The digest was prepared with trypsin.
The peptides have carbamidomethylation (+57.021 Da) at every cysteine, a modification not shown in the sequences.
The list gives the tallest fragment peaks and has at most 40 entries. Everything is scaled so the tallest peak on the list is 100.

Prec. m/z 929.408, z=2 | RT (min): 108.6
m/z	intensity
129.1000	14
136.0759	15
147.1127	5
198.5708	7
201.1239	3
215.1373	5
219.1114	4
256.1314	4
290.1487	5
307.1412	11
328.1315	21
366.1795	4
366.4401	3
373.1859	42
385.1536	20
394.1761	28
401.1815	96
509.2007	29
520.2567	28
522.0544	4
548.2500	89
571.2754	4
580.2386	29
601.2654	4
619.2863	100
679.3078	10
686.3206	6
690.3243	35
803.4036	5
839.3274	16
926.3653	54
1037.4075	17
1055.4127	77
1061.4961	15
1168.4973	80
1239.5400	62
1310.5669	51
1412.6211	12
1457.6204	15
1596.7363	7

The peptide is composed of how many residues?
Length: 17 residues.

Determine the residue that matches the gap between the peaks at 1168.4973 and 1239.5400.
Peak-to-peak difference 71.0427; matches alanine (A), residue mass 71.0371.

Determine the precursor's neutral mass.
It is 1856.801 Da, since (m/z − 1.00728) × 2 gives that value.

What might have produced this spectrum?
- (-17.03)-QAAFFAAIESCVADSCK (99%)

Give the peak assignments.
y(1) 147.1127; internal AF 219.1114; internal AAF 290.1487; y(2) 307.1412; internal AFF 366.1795; a(4) 373.1859; y(3) 394.1761; b(4) 401.1815; y(4) 509.2007; a(5) 520.2567; b(5) 548.2500; y(5) 580.2386; b(6) 619.2863; y(6) 679.3078; b(7) 690.3243; b(8) 803.4036; y(8) 926.3653; y(9)-18 1037.4075; y(9) 1055.4127; y(10) 1168.4973; y(11) 1239.5400; y(12) 1310.5669